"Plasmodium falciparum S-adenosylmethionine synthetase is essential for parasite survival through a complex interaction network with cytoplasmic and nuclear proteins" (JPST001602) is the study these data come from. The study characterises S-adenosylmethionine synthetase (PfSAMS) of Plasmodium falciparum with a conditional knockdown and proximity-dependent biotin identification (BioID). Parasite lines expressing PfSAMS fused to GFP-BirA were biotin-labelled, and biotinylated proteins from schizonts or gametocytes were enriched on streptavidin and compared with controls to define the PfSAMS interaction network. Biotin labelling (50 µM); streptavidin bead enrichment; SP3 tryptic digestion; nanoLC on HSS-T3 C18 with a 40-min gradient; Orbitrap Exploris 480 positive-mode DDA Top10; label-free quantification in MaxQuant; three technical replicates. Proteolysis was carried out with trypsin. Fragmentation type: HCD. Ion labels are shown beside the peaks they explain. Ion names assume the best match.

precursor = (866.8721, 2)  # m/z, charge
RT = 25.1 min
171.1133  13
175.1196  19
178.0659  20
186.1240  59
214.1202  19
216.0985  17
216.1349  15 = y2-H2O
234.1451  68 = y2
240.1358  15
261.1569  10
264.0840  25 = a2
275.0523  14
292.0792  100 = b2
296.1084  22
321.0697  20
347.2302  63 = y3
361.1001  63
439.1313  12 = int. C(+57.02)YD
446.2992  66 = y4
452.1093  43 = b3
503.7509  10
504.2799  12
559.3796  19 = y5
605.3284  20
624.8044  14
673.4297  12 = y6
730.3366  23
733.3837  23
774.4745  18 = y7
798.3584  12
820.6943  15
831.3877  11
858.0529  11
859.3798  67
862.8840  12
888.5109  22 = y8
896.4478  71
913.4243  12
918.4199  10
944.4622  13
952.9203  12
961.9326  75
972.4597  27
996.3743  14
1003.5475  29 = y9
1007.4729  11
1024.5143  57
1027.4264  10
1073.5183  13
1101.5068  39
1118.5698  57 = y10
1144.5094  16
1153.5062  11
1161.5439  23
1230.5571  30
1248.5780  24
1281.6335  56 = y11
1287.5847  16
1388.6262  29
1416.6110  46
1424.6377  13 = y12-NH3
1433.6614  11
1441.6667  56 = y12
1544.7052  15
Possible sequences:
1. MC(+57.02)C(+57.02)YDDNTNIVLSK (near certain)
PTMs: carbamidomethylation on C2 and carbamidomethylation on C3
Precursor mass error: +1.7 ppm
Matched intensity: 38%
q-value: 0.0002
Stretches of unproven order: M1-C2, S13-K14
Probable co-eluting peptide: DRDTLEEIEEGEKPTESMESHQYQTEVTR/4 at m/z 867.40, with y1 at 175.12, y4 at 504.28, y5 at 605.33, b6 at 730.34, y6 at 733.38, b7 at 859.38, y7 at 896.45, b8 at 972.46, y8 at 1024.51, b9 at 1101.51, b10 at 1230.56, b12 at 1416.61, b13 at 1544.71